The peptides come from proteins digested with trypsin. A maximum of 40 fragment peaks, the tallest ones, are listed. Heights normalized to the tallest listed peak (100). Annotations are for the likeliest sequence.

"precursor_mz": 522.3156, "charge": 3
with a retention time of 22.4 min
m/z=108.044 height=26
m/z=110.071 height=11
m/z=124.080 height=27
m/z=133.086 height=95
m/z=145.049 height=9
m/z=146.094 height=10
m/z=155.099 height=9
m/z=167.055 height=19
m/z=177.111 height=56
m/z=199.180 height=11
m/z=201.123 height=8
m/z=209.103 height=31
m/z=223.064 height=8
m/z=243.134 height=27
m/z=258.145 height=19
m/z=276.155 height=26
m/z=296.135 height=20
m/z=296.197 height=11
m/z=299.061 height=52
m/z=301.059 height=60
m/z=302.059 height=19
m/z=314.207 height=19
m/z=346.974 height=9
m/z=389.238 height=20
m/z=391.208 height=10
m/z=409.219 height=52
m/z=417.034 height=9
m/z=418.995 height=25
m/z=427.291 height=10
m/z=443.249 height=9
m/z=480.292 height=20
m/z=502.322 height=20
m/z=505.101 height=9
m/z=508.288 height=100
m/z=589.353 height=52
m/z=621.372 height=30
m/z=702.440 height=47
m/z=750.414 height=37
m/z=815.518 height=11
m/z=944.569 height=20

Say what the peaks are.
y2	276.155
y3	389.238
y4	502.322
y5	589.353
y6	702.440
y7	815.518
y8	944.569
b2	209.103
b3	296.135
b4	409.219
b5	508.288
b6	621.372
b7	750.414
y2-18	258.145
b4-18	391.208
a5	480.292
SI internal	201.123
IE internal	243.134
IIS-18 internal	296.197
IIS internal	314.207
IISL internal	427.291
EIIS internal	443.249
imm. H	110.071

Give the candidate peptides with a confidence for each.
HASIVIEIISLLEK 99%